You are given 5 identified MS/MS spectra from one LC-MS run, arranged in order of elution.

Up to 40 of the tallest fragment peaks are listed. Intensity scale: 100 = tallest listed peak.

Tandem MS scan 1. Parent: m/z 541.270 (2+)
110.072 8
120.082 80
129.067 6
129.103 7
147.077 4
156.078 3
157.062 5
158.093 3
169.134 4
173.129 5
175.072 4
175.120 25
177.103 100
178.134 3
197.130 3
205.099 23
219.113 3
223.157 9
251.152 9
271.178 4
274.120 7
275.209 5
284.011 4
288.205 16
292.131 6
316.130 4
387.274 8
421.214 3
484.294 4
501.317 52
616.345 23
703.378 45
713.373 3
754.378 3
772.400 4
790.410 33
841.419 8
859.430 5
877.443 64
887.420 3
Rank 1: GFSSSDNVLR (very high, 99%)
Explained intensity: 85%
Organism: Homo sapiens
Measured neutral mass: 1080.525 Da
Residues whose order the peaks leave open: G1-F2
Fragment assignments: [(120.082, "immonium F"), (147.077, "internal-SS-CO"), (157.062, "internal-SS-H2O"), (158.093, "y1-NH3"), (175.072, "internal-SS"), (175.120, "y1"), (177.103, "a2"), (205.099, "b2"), (271.178, "y2-NH3"), (274.120, "b3-H2O"), (288.205, "y2"), (292.131, "b3"), (387.274, "y3"), (484.294, "y4-NH3"), (501.317, "y4"), (616.345, "y5"), (703.378, "y6"), (772.400, "y7-H2O"), (790.410, "y7"), (859.430, "y8-H2O"), (877.443, "y8")]

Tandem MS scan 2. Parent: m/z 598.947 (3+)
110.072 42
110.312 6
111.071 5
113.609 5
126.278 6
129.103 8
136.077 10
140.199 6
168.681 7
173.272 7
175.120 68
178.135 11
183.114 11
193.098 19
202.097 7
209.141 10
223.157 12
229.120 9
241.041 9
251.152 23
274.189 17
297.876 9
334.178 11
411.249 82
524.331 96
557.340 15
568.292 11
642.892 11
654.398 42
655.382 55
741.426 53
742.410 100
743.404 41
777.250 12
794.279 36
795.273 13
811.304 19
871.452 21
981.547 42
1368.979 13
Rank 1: NGTNHDGDIESMLHVR (very high, 99%)
Explained intensity: 59%
Organism: Homo sapiens
Measured neutral mass: 1793.819 Da
Residues whose order the peaks leave open: N1-D8
Fragment assignments: [(110.072, "immonium H"), (175.120, "y1"), (223.157, "internal-LH-CO"), (229.120, "internal-DI"), (251.152, "internal-LH"), (274.189, "y2"), (411.249, "y3"), (524.331, "y4"), (655.382, "y5"), (742.410, "y6"), (794.279, "b8-NH3"), (811.304, "b8"), (871.452, "y7")]

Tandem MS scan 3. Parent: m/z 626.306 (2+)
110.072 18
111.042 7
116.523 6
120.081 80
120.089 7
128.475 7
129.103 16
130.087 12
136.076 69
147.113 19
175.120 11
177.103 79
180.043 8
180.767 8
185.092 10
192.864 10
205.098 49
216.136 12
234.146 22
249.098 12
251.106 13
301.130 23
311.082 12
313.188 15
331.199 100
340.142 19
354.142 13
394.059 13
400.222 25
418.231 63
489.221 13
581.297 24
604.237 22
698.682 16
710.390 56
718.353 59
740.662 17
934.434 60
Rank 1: GFISQ[+0.9840]HYSPSK (very high, 99%)
Explained intensity: 76%
Organism: Homo sapiens
Measured neutral mass: 1250.597 Da
Residues whose order the peaks leave open: G1-F2, S4-Q5
Fragment assignments: [(110.072, "immonium H"), (120.081, "immonium F"), (129.103, "y1-H2O"), (130.087, "y1-NH3"), (136.076, "immonium Y"), (147.113, "y1"), (177.103, "a2"), (185.092, "internal-SP"), (205.098, "b2"), (216.136, "y2-H2O"), (234.146, "y2"), (251.106, "internal-YS"), (301.130, "internal-HY"), (313.188, "y3-H2O"), (331.199, "y3"), (354.142, "internal-SQ[+0.9840]H"), (400.222, "y4-H2O"), (418.231, "y4"), (581.297, "y5"), (718.353, "y6"), (934.434, "y8")]

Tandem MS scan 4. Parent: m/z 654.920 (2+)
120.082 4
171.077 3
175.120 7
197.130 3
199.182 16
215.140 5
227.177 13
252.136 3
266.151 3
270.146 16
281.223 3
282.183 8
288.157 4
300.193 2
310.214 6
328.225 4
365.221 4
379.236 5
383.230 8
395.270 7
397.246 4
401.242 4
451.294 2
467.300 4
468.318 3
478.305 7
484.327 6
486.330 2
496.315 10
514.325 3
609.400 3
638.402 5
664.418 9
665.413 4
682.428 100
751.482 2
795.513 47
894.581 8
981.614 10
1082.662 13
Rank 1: LLTSVLPTPVLR (very high, 99%)
Explained intensity: 83%
Organism: Homo sapiens
Measured neutral mass: 1307.825 Da
Residues whose order the peaks leave open: P7-T8, P9-L11
Fragment assignments: [(175.120, "y1"), (197.130, "internal-PV"), (199.182, "a2"), (215.140, "internal-LT"), (227.177, "b2"), (270.146, "internal-TSV-H2O"), (282.183, "internal-SVL-H2O"), (288.157, "internal-TSV"), (300.193, "internal-SVL"), (310.214, "b3-H2O"), (328.225, "b3"), (397.246, "b4-H2O"), (401.242, "internal-LTSV"), (467.300, "y4-NH3"), (484.327, "y4"), (486.330, "a5"), (496.315, "b5-H2O"), (514.325, "b5"), (609.400, "b6-H2O"), (664.418, "y6-H2O"), (682.428, "y6"), (795.513, "y7"), (894.581, "y8"), (981.614, "y9"), (1082.662, "y10")]

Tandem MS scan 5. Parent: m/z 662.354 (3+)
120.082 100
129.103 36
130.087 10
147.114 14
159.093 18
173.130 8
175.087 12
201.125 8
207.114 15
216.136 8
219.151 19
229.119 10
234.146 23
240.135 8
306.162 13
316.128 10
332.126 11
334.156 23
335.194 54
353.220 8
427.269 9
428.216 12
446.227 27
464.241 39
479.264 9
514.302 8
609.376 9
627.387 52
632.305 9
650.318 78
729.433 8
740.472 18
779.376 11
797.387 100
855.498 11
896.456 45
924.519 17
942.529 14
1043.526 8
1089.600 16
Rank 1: KQGLSLIDSFVFWETSK (very high, 99%)
Explained intensity: 87%
Organism: Homo sapiens
Measured neutral mass: 1984.040 Da
Residues whose order the peaks leave open: K1-L4
Fragment assignments: [(120.082, "immonium F"), (129.103, "y1-H2O"), (130.087, "y1-NH3"), (147.114, "y1"), (173.130, "internal-LS-CO"), (201.125, "internal-LS"), (216.136, "y2-H2O"), (229.119, "internal-ID"), (234.146, "y2"), (240.135, "b2-NH3"), (306.162, "internal-FW-CO"), (334.156, "internal-FW"), (335.194, "y3"), (427.269, "b4"), (446.227, "y4-H2O"), (464.241, "y4"), (514.302, "b5"), (609.376, "b6-H2O"), (627.387, "b6"), (632.305, "y5-H2O"), (650.318, "y5"), (740.472, "b7"), (779.376, "y6-H2O"), (797.387, "y6"), (855.498, "b8"), (896.456, "y7"), (924.519, "b9-H2O"), (942.529, "b9"), (1043.526, "y8"), (1089.600, "b10")]

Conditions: Sample species: Homo sapiens. The spectra were recorded with HCD fragmentation.